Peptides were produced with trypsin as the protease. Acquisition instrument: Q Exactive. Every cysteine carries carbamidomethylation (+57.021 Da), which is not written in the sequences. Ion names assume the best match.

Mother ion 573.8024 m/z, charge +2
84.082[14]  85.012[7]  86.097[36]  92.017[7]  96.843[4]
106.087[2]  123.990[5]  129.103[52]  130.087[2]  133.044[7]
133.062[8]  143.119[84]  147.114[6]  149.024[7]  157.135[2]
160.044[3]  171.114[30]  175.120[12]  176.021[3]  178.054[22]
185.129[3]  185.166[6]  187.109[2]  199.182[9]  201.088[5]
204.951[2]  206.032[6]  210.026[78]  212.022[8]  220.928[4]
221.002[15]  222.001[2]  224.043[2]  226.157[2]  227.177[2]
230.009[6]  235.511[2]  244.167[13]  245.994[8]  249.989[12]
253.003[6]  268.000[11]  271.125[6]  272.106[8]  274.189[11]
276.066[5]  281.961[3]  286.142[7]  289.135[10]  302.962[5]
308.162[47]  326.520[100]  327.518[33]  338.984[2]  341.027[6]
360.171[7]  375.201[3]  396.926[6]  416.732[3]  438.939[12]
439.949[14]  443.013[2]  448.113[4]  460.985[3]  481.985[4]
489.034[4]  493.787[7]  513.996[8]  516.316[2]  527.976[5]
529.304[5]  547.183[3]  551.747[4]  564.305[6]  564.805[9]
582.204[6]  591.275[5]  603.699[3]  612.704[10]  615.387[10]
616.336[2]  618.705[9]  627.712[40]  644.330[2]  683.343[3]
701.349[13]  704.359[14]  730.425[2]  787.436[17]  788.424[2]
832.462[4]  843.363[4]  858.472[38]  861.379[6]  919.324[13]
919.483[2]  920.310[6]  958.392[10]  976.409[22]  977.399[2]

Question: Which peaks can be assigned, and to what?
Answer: 175.12 y1; 274.19 y2; 516.32 y4; 615.39 y5; 787.44 y7; 858.47 y8; 493.79 y9++; 289.14 b2; 360.17 b3; 271.13 b2-H2O; 272.11 b2-NH3; 133.04 a1; 564.81 prec-H2O++; 84.08 Imm-K-NH3; 86.10 Imm-L/I

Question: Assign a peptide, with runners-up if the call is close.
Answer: CKAGDVIEVR
Confidence in the match: 99%

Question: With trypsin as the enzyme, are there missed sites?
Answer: Total missed: 1 (after K2).

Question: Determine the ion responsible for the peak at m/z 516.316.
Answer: The ion at m/z 516.316 is y4, corresponding to the last 4 residues (IEVR), charge 1+.

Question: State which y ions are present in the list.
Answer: y1, y2, y4, y5, y7, y8 and y9.

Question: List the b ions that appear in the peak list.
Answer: b2 and b3.